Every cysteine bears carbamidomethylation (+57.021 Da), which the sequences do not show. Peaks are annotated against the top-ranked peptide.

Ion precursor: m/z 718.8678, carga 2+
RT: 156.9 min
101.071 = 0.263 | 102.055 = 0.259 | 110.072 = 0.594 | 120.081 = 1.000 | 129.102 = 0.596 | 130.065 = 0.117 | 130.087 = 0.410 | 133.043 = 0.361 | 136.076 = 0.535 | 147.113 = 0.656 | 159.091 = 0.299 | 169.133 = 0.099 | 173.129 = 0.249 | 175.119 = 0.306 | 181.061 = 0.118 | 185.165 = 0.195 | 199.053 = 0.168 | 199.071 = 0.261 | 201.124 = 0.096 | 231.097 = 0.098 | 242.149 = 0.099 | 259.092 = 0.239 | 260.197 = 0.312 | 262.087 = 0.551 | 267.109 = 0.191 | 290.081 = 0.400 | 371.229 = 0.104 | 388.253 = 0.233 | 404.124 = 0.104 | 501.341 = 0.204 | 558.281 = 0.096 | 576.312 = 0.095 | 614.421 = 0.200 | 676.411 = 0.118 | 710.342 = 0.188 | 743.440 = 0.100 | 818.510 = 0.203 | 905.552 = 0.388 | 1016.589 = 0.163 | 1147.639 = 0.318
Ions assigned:
* 101.071 = imm Q
* 102.055 = imm E
* 120.081 = imm F
* 129.102 = y1-H2O
* 130.087 = y1-NH3
* 133.043 = a1
* 147.113 = y1
* 242.149 = internal LQ
* 260.197 = y2
* 262.087 = a2
* 290.081 = b2
* 371.229 = y3-NH3
* 388.253 = y3
* 404.124 = b3
* 501.341 = y4
* 614.421 = y5
* 710.342 = precursor-NH3++
* 818.510 = y7
* 905.552 = y8
* 1016.589 = y9-NH3
* 1147.639 = y10
Possible identities:
1) CENQSGFILQLK [0.99]
PTMs: only the fixed ones | Elemental formula: C62H101N17O20S | Intensity explained: 64% | Cleavages seen: 9 of 11 | Protein match: Microtubule-associated tumor suppressor 1 (MTUS1, Q9ULD2) | Taxon: Homo sapiens

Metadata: Sample species: Homo sapiens. Sample conditions: material: cell line; strain: TOV112DR. The sample was digested using trypsin. Fragment ions were generated by HCD.